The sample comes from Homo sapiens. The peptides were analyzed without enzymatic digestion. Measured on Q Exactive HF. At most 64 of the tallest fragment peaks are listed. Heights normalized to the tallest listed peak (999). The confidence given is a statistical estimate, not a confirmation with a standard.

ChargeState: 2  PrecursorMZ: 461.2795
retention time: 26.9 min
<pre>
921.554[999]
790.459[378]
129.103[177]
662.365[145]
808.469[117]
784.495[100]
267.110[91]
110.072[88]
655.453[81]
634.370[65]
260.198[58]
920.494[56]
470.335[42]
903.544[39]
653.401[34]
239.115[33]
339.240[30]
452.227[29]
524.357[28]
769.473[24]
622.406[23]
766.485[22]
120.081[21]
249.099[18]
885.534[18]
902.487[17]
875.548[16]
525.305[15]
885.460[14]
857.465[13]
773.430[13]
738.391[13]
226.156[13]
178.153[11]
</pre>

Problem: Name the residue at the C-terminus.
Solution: That is leucine or isoleucine (L/I).

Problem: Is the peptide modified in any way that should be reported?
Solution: No, nothing to report.

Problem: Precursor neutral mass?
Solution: 920.544 Da, from (m/z − 1.00728) × 2.

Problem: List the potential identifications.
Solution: HEGKPLKL (0.99)

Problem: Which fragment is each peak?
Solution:
m/z 260.198: y2
m/z 470.335: y4
m/z 655.453: y6
m/z 784.495: y7
m/z 267.110: b2
m/z 452.227: b4
m/z 662.365: b6
m/z 790.459: b7
m/z 766.485: y7-H2O
m/z 249.099: b2-H2O
m/z 773.430: b7-NH3
m/z 239.115: a2
m/z 634.370: a6
m/z 921.554: p
m/z 339.240: int(KPL)
m/z 110.072: imm H